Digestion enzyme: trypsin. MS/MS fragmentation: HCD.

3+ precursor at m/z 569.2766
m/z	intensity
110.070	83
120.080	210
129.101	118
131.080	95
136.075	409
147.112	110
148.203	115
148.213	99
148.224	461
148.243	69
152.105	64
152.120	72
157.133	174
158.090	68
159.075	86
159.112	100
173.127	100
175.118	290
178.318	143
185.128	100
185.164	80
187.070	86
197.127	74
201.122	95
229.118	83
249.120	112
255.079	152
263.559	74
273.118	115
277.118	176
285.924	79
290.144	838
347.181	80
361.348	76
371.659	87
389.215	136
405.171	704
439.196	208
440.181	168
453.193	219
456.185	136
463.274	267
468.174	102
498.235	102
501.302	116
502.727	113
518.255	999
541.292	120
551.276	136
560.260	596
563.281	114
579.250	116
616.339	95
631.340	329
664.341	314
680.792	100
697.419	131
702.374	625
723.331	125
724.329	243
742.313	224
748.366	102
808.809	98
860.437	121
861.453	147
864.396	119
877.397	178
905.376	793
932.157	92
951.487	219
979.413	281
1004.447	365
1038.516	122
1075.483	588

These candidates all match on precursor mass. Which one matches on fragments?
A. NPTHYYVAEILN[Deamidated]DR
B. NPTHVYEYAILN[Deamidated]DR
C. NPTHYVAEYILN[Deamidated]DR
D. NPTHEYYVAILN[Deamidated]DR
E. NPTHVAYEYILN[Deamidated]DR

(D)
b and y ions matched: 6 for A, 9 for B, 6 for C, 14 for D and 6 for E.

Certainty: 99%
Matched peaks: Imm-H 110.070, Imm-Y 136.075, internal AI-CO 157.133, y1-NH3 158.090, y1 175.118, internal AI 185.128, internal LN[Deamidated]-CO 201.122, internal LN[Deamidated] 229.118, y2-NH3 273.118, y2 290.144, b6++ 371.659, y3 405.171, b7++ 453.193, b8++ 502.727, y4 518.255, b5 579.250, y5 631.340, y6 702.374, b6 742.313, b7 905.376, b8 1004.447, b9 1075.483